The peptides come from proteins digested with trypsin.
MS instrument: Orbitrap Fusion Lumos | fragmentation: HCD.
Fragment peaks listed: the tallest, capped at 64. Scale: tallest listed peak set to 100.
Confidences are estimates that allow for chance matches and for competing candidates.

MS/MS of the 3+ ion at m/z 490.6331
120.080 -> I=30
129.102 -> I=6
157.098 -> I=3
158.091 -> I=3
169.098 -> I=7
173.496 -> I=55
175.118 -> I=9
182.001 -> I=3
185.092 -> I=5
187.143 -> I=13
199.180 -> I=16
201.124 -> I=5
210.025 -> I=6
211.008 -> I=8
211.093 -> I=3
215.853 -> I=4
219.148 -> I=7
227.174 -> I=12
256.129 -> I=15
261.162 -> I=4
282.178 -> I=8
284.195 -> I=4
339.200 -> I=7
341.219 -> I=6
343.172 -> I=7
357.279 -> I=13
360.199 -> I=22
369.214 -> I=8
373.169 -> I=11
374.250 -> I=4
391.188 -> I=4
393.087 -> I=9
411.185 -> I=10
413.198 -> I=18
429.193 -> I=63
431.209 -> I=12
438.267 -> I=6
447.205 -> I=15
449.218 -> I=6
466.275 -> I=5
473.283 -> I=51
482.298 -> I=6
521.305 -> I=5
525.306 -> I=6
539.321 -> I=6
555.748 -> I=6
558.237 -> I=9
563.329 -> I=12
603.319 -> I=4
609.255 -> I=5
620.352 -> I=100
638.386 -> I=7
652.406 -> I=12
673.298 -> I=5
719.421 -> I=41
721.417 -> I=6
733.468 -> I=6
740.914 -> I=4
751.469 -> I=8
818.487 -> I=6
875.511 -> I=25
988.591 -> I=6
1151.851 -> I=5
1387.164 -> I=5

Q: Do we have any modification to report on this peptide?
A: No modifications to list.

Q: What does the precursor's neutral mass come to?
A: 1468.877 Da, where the mass equals 3 times (m/z − 1.00728).

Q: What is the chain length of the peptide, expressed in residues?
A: 14 residues long.

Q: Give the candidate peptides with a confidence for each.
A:
* LLSPALGVVFLNAR (0.99)

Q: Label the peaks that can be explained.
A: 120.080 -> F immonium, 129.102 -> GV-CO internal, 157.098 -> GV internal, 158.091 -> y1-NH3, 169.098 -> PA internal, 175.118 -> y1, 185.092 -> SP internal, 199.180 -> a2, 201.124 -> LS internal, 227.174 -> b2, 256.129 -> SPA internal, 261.162 -> FL internal, 339.200 -> PALG internal, 341.219 -> ALGV internal, 343.172 -> y3-NH3, 360.199 -> y3, 369.214 -> LSPA internal, 473.283 -> y4, 482.298 -> b5, 603.319 -> y5-NH3, 620.352 -> y5, 652.406 -> b7, 719.421 -> y6, 733.468 -> b8-H2O, 751.469 -> b8, 818.487 -> y7, 875.511 -> y8, 988.591 -> y9

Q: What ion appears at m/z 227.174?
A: Peak at m/z 227.174, assigned b2: the first 2 residues (LL), charge 1+.

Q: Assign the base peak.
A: Peak m/z 620.352 -> y5: the last 5 residues (FLNAR), charge 1+.

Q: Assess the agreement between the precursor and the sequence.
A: theoretical_mz=490.6328; error=+0.6 ppm.

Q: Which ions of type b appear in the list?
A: b2, b5, b7 and b8.